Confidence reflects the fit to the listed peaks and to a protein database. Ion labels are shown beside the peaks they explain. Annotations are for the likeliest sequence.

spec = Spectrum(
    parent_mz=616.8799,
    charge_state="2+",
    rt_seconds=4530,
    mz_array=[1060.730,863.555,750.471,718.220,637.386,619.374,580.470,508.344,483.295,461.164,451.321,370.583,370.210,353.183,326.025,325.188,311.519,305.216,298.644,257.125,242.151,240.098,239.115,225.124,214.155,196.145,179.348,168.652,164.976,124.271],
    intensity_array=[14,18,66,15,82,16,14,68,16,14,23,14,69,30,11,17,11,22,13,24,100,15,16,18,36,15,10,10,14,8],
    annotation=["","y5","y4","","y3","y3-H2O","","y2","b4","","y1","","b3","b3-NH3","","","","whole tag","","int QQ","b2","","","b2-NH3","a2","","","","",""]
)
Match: IQQIIEGK[TMTpro]
Confidence: 0.99
PTMs: a TMTpro tag on K8 | Chemical formula: C49[13C]7H98N12[15N]2O16 | Calculated monoisotopic mass: 1231.7461 Da | Precursor error: -0.7 ppm | Matched intensity: 74% | Bonds covered: 6 of 7

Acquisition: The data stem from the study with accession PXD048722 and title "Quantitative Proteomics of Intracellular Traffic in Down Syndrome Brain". The specimen is from Mus musculus. Sample conditions: strain: Ts65Dn x B6C3F1 offspring; material: cerebral cortex synaptic fraction; extract: Triton-insoluble synaptic fraction. The peptides come from proteins digested with trypsin. The mass spectrometer was Orbitrap Fusion.